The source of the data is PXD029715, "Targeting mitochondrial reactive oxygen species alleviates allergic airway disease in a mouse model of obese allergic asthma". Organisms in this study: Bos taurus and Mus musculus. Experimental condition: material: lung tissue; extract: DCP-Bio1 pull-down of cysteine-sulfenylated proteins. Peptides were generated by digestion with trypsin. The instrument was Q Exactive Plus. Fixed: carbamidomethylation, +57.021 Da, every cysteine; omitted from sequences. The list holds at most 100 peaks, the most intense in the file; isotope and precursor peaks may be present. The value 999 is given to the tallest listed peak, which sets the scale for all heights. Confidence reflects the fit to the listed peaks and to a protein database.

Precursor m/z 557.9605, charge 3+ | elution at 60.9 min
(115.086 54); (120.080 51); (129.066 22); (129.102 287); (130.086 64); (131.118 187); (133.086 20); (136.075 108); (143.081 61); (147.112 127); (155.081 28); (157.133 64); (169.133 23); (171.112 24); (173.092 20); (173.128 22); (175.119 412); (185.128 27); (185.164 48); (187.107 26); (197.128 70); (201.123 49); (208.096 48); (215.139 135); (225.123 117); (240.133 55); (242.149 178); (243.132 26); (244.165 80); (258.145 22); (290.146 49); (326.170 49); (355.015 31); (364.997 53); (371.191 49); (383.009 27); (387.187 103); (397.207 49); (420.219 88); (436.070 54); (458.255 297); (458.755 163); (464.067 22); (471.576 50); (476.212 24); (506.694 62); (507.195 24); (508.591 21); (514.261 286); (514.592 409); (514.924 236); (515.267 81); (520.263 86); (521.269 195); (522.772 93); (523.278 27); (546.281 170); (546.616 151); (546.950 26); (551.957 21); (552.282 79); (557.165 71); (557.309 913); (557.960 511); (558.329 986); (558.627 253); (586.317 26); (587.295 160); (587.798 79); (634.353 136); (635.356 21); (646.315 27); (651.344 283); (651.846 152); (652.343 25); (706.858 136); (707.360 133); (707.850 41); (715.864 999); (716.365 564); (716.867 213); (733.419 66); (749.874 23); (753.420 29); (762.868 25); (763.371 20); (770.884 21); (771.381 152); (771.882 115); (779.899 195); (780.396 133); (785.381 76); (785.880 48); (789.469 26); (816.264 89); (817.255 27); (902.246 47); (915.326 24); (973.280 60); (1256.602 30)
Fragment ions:
  715.864 y11^2
  716.365 y11^2 M+1
  557.960 parent^3
  175.119 y1
  458.255 y7^2
  514.261 y8-17^2
  651.344 y10^2
  716.867 y11^2 M+2
  779.899 y12^2
  242.149 b2
  458.755 y7^2 M+1
  587.295 y9^2
  651.846 y10^2 M+1
  771.381 y12-17^2
  706.858 y11-18^2
  215.139 int. EL-28
  707.360 y11-18^2 M+1
  780.396 y12^2 M+1
  225.123 b2-17
  771.882 y12-17^2 M+1
  387.187 int. EKE
  522.772 y8^2
  520.263 y12^3
  552.282 parent-17^3
  587.798 y9^2 M+1
  785.381 y6-17
  240.133 int. EK-18
  290.146 y2
  371.191 b3
  523.278 y8^2 M+1
  646.315 y5
  243.132 int. EL
  652.343 y10^2 M+2
  258.145 int. EK
  551.957 parent-18^3
  770.884 y12-18^2
Shortlist:
1. LQEKEELRELNDR (high)
PTMs: none
Error: +0.5 ppm
Intensity explained: 50%
Cleavages seen: 9 of 12